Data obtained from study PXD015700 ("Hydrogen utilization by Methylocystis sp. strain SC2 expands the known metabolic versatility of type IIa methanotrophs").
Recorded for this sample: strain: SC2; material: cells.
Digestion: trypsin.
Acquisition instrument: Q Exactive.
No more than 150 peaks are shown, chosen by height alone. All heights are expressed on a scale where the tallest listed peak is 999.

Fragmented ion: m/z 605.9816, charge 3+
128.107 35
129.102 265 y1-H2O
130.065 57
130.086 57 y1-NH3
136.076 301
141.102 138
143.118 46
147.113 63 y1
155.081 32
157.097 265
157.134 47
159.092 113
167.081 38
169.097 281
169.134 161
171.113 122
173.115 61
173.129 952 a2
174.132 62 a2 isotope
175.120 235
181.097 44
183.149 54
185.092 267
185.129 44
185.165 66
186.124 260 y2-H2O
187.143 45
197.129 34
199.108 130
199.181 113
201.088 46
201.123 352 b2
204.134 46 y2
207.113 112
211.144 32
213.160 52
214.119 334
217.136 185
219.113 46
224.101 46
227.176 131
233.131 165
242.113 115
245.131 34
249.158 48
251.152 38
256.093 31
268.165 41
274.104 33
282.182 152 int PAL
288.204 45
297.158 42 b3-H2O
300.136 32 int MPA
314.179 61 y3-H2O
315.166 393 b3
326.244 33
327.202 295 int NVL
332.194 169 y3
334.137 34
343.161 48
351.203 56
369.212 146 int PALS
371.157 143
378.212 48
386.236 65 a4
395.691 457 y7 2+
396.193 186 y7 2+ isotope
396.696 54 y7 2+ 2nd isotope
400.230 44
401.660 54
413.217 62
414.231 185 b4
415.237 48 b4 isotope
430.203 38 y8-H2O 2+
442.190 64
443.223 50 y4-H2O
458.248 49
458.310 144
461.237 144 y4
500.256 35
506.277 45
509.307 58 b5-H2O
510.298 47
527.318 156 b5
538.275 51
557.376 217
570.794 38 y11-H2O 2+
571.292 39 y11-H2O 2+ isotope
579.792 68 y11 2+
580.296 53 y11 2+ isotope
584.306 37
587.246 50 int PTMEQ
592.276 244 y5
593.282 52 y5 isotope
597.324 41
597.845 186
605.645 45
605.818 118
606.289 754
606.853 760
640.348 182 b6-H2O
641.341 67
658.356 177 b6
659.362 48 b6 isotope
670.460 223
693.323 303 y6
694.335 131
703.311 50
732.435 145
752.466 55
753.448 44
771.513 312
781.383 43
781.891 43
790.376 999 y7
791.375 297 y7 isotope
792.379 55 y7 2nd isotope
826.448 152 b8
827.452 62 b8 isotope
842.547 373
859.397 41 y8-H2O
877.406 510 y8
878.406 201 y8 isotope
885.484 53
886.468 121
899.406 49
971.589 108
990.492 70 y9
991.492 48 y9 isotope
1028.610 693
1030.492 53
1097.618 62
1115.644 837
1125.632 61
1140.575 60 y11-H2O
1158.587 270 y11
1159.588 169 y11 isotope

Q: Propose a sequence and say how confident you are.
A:
  TVNVLMPALSPTMEQGK, 99%